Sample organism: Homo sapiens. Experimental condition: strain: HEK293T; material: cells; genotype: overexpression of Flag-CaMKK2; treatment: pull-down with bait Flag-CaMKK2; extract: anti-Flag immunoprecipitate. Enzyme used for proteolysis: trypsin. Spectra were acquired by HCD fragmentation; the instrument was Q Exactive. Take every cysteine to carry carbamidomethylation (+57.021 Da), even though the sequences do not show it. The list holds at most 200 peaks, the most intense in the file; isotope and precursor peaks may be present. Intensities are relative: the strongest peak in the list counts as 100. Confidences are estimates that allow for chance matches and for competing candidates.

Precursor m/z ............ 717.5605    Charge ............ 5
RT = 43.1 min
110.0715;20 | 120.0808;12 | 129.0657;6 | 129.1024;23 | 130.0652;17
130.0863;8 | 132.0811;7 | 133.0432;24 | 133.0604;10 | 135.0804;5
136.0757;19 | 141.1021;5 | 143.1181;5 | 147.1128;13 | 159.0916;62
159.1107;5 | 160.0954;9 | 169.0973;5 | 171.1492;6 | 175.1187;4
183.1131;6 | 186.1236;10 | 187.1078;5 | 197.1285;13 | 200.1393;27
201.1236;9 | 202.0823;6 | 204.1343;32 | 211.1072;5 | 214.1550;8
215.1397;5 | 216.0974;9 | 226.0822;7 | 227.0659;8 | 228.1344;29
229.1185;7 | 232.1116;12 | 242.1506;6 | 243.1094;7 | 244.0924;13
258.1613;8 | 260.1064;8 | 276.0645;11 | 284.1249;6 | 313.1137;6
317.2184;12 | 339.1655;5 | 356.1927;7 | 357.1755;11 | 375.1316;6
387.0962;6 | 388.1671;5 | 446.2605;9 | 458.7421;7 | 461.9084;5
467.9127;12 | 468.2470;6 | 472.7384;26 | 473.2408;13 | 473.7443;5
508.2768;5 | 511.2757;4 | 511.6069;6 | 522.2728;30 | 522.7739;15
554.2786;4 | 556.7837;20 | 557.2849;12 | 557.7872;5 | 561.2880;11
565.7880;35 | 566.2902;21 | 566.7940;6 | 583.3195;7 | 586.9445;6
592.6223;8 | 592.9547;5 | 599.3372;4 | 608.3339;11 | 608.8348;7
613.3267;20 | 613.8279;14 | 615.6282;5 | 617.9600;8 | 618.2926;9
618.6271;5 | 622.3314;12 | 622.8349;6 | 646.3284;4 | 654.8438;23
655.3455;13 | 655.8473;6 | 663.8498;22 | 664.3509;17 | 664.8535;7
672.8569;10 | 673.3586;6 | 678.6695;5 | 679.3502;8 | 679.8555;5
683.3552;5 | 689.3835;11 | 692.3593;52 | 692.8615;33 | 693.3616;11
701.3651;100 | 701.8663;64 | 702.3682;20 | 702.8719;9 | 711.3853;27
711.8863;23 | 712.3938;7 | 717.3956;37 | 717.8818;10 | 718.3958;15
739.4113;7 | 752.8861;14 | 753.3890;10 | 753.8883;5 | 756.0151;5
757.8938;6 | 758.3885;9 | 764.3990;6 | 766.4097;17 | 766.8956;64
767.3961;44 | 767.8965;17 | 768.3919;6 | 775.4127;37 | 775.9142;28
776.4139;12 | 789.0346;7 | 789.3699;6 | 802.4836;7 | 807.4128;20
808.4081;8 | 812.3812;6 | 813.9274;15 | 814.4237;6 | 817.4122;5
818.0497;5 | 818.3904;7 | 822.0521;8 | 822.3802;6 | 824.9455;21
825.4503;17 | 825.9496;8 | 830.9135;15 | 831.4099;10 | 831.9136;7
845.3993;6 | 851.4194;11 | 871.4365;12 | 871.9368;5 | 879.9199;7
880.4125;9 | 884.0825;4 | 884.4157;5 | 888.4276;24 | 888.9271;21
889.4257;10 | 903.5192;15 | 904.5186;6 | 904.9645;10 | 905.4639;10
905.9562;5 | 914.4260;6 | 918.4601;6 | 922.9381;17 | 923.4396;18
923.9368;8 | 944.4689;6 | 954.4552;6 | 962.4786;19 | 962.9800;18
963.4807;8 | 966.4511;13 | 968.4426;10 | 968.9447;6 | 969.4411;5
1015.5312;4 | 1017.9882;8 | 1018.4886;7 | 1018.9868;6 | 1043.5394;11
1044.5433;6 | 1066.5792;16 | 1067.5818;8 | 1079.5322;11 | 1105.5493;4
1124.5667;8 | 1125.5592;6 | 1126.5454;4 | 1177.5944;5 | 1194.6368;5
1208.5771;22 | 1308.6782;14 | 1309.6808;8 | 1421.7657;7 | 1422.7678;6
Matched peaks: 701.3651 = b13^2+ | 701.8663 = b13^2+ isotope | 692.3593 = b13-H2O^2+ | 775.4127 = y13^2+ | 565.7880 = b10^2+ | 692.8615 = b13-H2O^2+ isotope | 204.1343 = y2 | 522.2728 = b9^2+ | 228.1344 = internal VQ | 775.9142 = y13^2+ isotope | 711.3853 = y12^2+ | 200.1393 = internal VQ-CO | 472.7384 = b8^2+ | 888.4276 = b16^2+ | 133.0432 = immonium C(cam) | 129.1024 = y1-H2O | 654.8438 = y11^2+ | 711.8863 = y12^2+ isotope | 663.8498 = b12-H2O^2+ | 824.9455 = y14^2+ | 888.9271 = b16^2+ isotope | 566.2902 = b10^2+ isotope | 613.3267 = b11-H2O^2+ | 702.3682 = b13^2+ 2nd isotope | 807.4128 = b7 | 556.7837 = b10-H2O^2+ | 110.0715 = immonium H | 962.4786 = y16^2+ | 136.0757 = immonium Y | 962.9800 = y16^2+ isotope | 825.4503 = y14^2+ isotope | 664.3509 = b12-H2O^2+ isotope | 766.4097 = y13-H2O^2+ | 1066.5792 = y9 | 903.5192 = y8 | 522.7739 = b9^2+ isotope | 830.9135 = b15^2+ | 1308.6782 = y11 | 613.8279 = b11-H2O^2+ isotope | 473.2408 = b8^2+ isotope | 147.1128 = y1 | 244.0924 = internal QD | 655.3455 = y11^2+ isotope | 197.1285 = internal IT-H2O | 776.4139 = y13^2+ 2nd isotope | 557.2849 = b10-H2O^2+ isotope | 317.2184 = y3 | 232.1116 = internal MQ-CO | 467.9127 = b13^3+ | 622.3314 = b11^2+ | 561.2880 = y5 | 689.3835 = y6 | 276.0645 = internal DC | 1043.5394 = b9 | 693.3616 = b13-H2O^2+ 2nd isotope | 905.4639 = y15^2+ isotope | 672.8569 = b12^2+ | 889.4257 = b16^2+ 2nd isotope | 831.4099 = b15^2+ isotope | 904.9645 = y15^2+ | 968.4426 = b17^2+ | 186.1236 = y2-H2O | 446.2605 = y4 | 702.8719 = b13^2+ 3rd isotope | 216.0974 = internal QD-CO | 201.1236 = internal TV | 592.6223 = b16^3+ | 963.4807 = y16^2+ 2nd isotope | 1309.6808 = y11 isotope | 130.0863 = y1-NH3 | 214.1550 = internal QL-CO | 260.1064 = internal MQ | 1067.5818 = y9 isotope | 825.9496 = y14^2+ 2nd isotope | 229.1185 = internal VE | 664.8535 = b12-H2O^2+ 2nd isotope | 1421.7657 = y12 | 356.1927 = internal QLN | 712.3938 = y12^2+ 2nd isotope | 879.9199 = b16-NH3^2+ | 831.9136 = b15^2+ 2nd isotope | 243.1094 = internal NQ | 583.3195 = b5 | 904.5186 = y8 isotope | 183.1131 = internal TV-H2O | 944.4689 = b8 | 968.9447 = b17^2+ isotope | 468.2470 = b13^3+ isotope | 1044.5433 = b9 isotope | 622.8349 = b11^2+ isotope | 655.8473 = y11^2+ 2nd isotope | 375.1316 = internal MQD | 242.1506 = internal QL | 1422.7678 = y12 isotope | 673.3586 = b12^2+ isotope | 566.7940 = b10^2+ 2nd isotope | 592.9547 = b16^3+ isotope | 969.4411 = b17^2+ 2nd isotope | 1194.6368 = y10 | 215.1397 = internal IT | 211.1072 = internal VE-H2O | 388.1671 = internal CVQ | 187.1078 = y2-NH3 | 557.7872 = b10-H2O^2+ 2nd isotope | 159.1107 = y3^2+ | 473.7443 = b8^2+ 2nd isotope | 646.3284 = y11-NH3^2+ | 554.2786 = b15^3+
ID: RPTVESHHVSITGMQDCVQLNQYTLKDEIGK
Posterior probability: 99%
PTMs: only the fixed ones; Formula: C152H247N45O51S2; Mass error: +2.8 ppm; Share of listed intensity explained: 64%; Cleavages seen: 23 of 30; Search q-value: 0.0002; From protein: Calcium/calmodulin-dependent protein kinase kinase 2 (CAMKK2, Q96RR4); Protein positions: 143-173; Measured neutral mass: 3582.766 Da